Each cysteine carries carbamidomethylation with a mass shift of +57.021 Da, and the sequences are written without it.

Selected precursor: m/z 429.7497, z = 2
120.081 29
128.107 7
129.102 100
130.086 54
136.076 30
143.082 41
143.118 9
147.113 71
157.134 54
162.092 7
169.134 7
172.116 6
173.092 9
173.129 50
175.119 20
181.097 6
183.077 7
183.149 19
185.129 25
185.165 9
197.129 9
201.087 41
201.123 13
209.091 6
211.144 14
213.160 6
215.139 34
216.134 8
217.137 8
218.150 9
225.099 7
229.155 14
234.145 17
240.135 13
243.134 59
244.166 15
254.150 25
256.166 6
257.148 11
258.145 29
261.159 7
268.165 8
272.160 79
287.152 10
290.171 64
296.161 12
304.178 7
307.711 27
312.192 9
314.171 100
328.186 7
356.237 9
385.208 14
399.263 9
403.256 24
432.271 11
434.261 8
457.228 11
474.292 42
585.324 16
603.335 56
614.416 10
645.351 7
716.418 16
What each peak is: y1-18 at 129.102 | y1-17 at 130.086 | b2 at 143.082 | y1 at 147.113 | b3 at 256.166 | y2-18 at 272.160 | y2 at 290.171 | int AIE-18 at 296.161 | int AIE at 314.171 | int AIE[Methyl] at 328.186 | b4 at 385.208 | y3 at 403.256 | int EAIE[Methyl] at 457.228 | y4 at 474.292 | y5-18 at 585.324 | y5 at 603.335 | y6 at 716.418
First choice: AAIEAIE[Methyl]K, probability 90%
Mods: methylation on E7; Formula: C38H67N9O13; Cleavages seen: 6 of 7; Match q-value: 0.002; Protein match: 8-amino-7-oxononanoate synthase (TDE_2194, Q73KM3); Residues: 64-71; Protein's organism: Treponema denticola; Observed mass: 857.485 Da

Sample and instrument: Sample species: Treponema denticola ATCC 35405. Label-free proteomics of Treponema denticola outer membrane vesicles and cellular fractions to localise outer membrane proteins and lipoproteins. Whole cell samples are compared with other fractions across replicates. The digesting enzyme was trypsin. Data were collected on Q Exactive.